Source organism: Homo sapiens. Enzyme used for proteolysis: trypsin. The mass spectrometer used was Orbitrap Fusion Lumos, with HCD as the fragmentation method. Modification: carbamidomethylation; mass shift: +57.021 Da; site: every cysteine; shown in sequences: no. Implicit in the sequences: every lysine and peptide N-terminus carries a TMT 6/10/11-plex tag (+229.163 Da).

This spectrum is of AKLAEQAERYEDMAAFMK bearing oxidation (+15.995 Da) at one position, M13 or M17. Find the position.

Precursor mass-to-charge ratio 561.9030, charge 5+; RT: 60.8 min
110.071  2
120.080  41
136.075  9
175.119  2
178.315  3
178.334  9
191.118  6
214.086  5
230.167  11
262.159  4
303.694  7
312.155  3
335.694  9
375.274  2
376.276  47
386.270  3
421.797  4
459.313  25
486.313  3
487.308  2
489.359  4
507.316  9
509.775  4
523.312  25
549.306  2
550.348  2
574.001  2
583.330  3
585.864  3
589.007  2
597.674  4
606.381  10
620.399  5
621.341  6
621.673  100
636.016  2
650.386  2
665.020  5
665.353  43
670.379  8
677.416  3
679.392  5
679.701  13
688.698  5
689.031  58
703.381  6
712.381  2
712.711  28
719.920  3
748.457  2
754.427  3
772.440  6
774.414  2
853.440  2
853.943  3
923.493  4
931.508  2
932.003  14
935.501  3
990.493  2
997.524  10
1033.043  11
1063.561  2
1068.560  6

The site is M17, and the peptide is written AKLAEQAERYEDMAAFM(ox)K. Judged by b13 3+ at 665.353, b14 3+ at 689.031 and b15 3+ at 712.711, the fit is to M17 and not to M13.

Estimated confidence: confident, 99%
Fragment ions:
| m/z | ion |
|---|---|
| 376.276 | y1 |
| 523.312 | y2 |
| 262.159 | y2 2+ |
| 670.379 | y3 |
| 335.694 | y3 2+ |
| 421.797 | b4 2+ |
| 486.313 | b5 2+ |
| 550.348 | b6 2+ |
| 585.864 | b7 2+ |
| 650.386 | b8 2+ |
| 583.330 | b11 3+ |
| 932.003 | b12 2+ |
| 621.673 | b12 3+ |
| 997.524 | b13 2+ |
| 665.353 | b13 3+ |
| 1033.043 | b14 2+ |
| 689.031 | b14 3+ |
| 1068.560 | b15 2+ |
| 712.711 | b15 3+ |
| 459.313 | y2-CH4SO |
| 606.381 | y3-CH4SO |
| 303.694 | y3-CH4SO 2+ |
| 677.416 | y4-CH4SO |
| 748.457 | y5-CH4SO |
| 719.920 | b9-NH3 2+ |
| 923.493 | b12-NH3 2+ |
| 120.080 | F immonium |
| 136.075 | Y immonium |